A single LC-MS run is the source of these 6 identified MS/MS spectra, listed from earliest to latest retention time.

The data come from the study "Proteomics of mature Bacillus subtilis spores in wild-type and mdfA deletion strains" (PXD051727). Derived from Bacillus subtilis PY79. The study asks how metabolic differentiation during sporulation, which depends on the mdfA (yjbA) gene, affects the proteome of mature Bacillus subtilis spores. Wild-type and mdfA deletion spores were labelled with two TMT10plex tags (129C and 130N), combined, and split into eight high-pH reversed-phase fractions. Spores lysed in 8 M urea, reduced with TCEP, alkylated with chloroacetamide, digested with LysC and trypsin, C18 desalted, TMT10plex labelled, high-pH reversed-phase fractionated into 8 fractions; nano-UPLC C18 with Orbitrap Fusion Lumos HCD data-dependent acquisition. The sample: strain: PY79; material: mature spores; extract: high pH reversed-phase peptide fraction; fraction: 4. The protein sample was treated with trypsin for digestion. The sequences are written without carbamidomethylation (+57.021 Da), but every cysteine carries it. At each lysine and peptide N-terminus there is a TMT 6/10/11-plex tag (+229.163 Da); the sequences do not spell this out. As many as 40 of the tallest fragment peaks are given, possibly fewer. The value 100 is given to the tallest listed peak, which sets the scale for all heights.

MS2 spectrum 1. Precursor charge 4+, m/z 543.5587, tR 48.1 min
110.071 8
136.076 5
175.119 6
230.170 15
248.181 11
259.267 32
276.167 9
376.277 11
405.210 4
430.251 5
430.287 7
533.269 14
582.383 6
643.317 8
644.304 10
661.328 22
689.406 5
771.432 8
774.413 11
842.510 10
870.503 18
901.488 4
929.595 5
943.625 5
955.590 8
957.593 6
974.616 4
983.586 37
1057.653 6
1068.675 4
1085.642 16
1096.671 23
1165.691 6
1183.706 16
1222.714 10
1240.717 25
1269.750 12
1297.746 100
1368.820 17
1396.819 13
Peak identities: y(1)+ = 175.12 | y(2)+ = 276.17 | y(3)+ = 405.21 | y(4)+ = 533.27 | y(5)+ = 661.33 | y(6)+ = 774.41 | b(4)+ = 771.43 | b(5)+ = 870.50 | b(6)+ = 983.59 | b(7)+ = 1096.67 | b(8)+ = 1183.71 | b(9)+ = 1240.72 | b(10)+ = 1297.75 | b(11)+ = 1396.82 | y(5)-H2O+ = 643.32 | y(5)-NH3+ = 644.30 | b(8)-H2O+ = 1165.69 | b(9)-H2O+ = 1222.71 | a(5)+ = 842.51 | a(6)+ = 955.59 | a(7)+ = 1068.68 | a(10)+ = 1269.75 | a(11)+ = 1368.82 | tag ion = 230.17
Shortlist:
1. RQEQVLLSGGVIQQETR isolated at M+1 | 99%

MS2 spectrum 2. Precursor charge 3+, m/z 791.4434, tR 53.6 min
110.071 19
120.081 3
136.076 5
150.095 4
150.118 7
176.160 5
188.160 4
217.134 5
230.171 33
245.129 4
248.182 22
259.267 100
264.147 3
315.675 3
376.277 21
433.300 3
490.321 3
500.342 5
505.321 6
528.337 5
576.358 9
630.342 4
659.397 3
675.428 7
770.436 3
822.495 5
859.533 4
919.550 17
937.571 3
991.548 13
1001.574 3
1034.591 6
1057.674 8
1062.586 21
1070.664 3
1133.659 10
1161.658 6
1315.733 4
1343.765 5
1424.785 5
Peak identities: y(1)+ = 376.28 | y(2)+ = 505.32 | y(3)+ = 576.36 | y(4)+ = 675.43 | y(5)+ = 822.50 | y(6)+ = 919.55 | b(3)+ = 630.34 | b(3)++ = 315.68 | b(6)+ = 991.55 | b(7)+ = 1062.59 | b(8)+ = 1161.66 | b(10)+ = 1315.73 | a(7)+ = 1034.59 | a(8)+ = 1133.66 | imm. H = 110.07 | imm. F = 120.08 | imm. Y = 136.08 | tag ion = 230.17
Shortlist:
1. REDVVYAVPGHPFVAEK isolated at M+1 | 99%

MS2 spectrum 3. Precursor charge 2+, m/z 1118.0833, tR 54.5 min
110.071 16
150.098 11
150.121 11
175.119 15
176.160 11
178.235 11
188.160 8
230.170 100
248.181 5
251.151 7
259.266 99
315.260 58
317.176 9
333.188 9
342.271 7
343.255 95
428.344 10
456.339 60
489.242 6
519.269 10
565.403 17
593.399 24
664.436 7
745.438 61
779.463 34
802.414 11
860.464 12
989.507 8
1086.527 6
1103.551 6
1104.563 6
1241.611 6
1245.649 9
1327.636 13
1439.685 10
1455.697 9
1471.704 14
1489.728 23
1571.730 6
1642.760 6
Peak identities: y(1)+ = 175.12 | y(3)+ = 333.19 | y(4)+ = 519.27 | y(6)+ = 745.44 | y(7)+ = 860.46 | y(8)+ = 989.51 | y(9)+ = 1103.55 | y(11)+ = 1327.64 | y(12)+ = 1455.70 | b(1)+ = 343.26 | b(2)+ = 456.34 | b(3)+ = 593.40 | b(4)+ = 664.44 | b(5)+ = 779.46 | b(9)+ = 1245.65 | b(11)+ = 1489.73 | y(9)-NH3+ = 1086.53 | b(11)-H2O+ = 1471.70 | a(1)+ = 315.26 | a(2)+ = 428.34 | a(3)+ = 565.40 | int IH = 251.15 | imm. H = 110.07 | tag ion = 230.17 | y(9)+ 13C = 1104.56
Shortlist:
1. IIHADQSHNEDLLWASR isolated at M+1 | 99%

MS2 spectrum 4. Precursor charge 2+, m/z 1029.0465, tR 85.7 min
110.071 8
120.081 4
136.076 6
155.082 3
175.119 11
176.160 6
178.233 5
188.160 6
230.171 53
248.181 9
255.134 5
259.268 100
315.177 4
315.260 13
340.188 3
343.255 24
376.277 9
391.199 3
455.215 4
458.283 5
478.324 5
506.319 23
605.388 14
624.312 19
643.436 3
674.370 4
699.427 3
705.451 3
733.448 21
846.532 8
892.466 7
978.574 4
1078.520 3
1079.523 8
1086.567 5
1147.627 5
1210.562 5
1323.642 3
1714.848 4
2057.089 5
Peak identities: y(1)+ = 175.12 | y(5)+ = 624.31 | y(9)+ = 1078.52 | b(1)+ = 343.26 | b(2)+ = 506.32 | b(3)+ = 605.39 | b(4)+ = 733.45 | b(5)+ = 846.53 | a(1)+ = 315.26 | a(2)+ = 478.32 | a(4)+ = 705.45 | int PLE = 340.19 | int YVQ = 391.20 | int PLED = 455.22 | imm. Y = 136.08 | tag ion = 230.17 | y(9)+ 13C = 1079.52
Shortlist:
1. LYVQIMPLEDANTYR isolated at M+2 | 99%

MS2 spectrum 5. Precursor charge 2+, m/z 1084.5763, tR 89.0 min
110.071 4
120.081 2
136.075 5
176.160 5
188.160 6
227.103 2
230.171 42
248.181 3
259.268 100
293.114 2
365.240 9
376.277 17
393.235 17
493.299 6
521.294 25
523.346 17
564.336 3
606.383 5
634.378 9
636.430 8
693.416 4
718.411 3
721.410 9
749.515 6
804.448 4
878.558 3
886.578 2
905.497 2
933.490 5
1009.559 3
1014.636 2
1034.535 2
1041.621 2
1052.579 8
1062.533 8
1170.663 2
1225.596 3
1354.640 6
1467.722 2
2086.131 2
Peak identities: y(1)+ = 376.28 | y(2)+ = 523.35 | y(3)+ = 636.43 | y(4)+ = 749.52 | y(5)+ = 878.56 | y(6)+ = 1041.62 | y(7)+ = 1170.66 | b(1)+ = 393.24 | b(2)+ = 521.29 | b(3)+ = 634.38 | b(4)+ = 721.41 | b(5)-CH4SO+ = 804.45 | b(6)-CH4SO+ = 933.49 | b(7)-CH4SO+ = 1062.53 | b(8)-CH4SO+ = 1225.60 | b(9)-CH4SO+ = 1354.64 | b(10)-CH4SO+ = 1467.72 | a(1)+ = 365.24 | a(2)+ = 493.30 | a(3)+ = 606.38 | a(4)+ = 693.42 | imm. F = 120.08 | imm. Y = 136.08 | tag ion = 230.17
Shortlist:
1. YQLSM[+15.9949]EEYELLFK isolated at M+1 | 99%

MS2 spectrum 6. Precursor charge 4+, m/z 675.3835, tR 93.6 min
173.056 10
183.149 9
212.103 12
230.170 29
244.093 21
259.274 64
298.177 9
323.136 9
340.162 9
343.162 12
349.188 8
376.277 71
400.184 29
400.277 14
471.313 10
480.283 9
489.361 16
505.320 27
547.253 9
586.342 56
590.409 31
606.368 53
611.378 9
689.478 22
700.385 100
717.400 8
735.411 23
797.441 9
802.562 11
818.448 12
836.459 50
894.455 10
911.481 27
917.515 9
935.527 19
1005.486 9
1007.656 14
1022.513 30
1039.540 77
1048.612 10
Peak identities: y(1)+ = 376.28 | y(2)+ = 505.32 | y(3)+ = 606.37 | y(4)+ = 735.41 | y(5)+ = 836.46 | y(6)+ = 935.53 | y(7)+ = 1048.61 | b(2)+ = 400.28 | b(3)+ = 471.31 | b(4)+ = 586.34 | b(5)+ = 700.39 | b(6)+ = 797.44 | b(7)+ = 911.48 | b(8)+ = 1039.54 | y(4)-H2O+ = 717.40 | y(5)-H2O+ = 818.45 | y(6)-H2O+ = 917.52 | b(7)-NH3+ = 894.46 | b(8)-NH3+ = 1022.51 | int NP = 212.10 | int PLS = 298.18 | int PNQ = 340.16 | int VADN = 400.18 | int PLSSLL = 611.38 | tag ion = 230.17
Shortlist:
1. AVADNPNQPLSSLLLVTETEK isolated at M+1 | 99%